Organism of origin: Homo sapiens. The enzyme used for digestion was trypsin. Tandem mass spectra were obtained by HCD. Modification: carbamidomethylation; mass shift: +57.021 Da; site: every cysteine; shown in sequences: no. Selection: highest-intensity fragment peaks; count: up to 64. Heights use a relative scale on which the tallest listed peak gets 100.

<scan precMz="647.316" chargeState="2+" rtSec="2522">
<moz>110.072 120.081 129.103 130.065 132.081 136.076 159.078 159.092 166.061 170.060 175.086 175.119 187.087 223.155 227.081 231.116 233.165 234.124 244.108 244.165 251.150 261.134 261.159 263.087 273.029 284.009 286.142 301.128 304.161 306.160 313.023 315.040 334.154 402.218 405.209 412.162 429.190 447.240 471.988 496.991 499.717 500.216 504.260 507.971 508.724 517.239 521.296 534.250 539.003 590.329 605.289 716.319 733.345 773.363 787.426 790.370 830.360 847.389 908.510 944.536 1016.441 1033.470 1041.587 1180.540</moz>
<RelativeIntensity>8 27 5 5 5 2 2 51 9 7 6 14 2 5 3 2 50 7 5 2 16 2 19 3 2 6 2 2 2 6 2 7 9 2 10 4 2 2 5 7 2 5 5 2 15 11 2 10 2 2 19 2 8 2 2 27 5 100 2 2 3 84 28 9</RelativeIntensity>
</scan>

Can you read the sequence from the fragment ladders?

Neutral precursor mass: 1292.617 Da, from m/z 647.316 at charge 2+.

From the C-terminus, the y series, with water plus one proton (19.018) as its origin:
y1 175.119: +156.101 = R
y2 304.161: +129.042 = E
y3 405.209: +101.048 = T
y4 534.250: +129.041 = E
y5 605.289: +71.039 = A
y6 733.345: +128.056 = Q
y7 790.370: +57.025 = G
y8 847.389: +57.019 = G
y9 1033.470: +186.081 = W
y10 1180.540: +147.070 = F
Last y ion to MH+: 113.08 = L/I

b series | from N-terminus | start H+ (1.007):
b2 261.159: +260.152 = perhaps F + L/I (order unknown)
b3 447.240: +186.081 = W
b4 504.260: +57.020 = G

For the matched peptide, IFWGGQAETER, the calculated mass is 1292.615 Da. The masses do not tell L from I, so that choice is not read from the ladders.

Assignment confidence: 0.99
Annotation:
imm(F) 120.08
imm(W) 159.09
y1 175.12
a2 233.17
WG internal 244.11
b2 261.16
WGG internal 301.13
y2 304.16
FW-CO internal 306.16
FW internal 334.15
y3 405.21
WGGQ internal 429.19
b3 447.24
b4 504.26
y9-NH3^2+ 508.72
y9^2+ 517.24
y4 534.25
y5 605.29
y6-NH3 716.32
y6 733.35
y7 790.37
y8-NH3 830.36
y8 847.39
y9-NH3 1016.44
y9 1033.47
y10 1180.54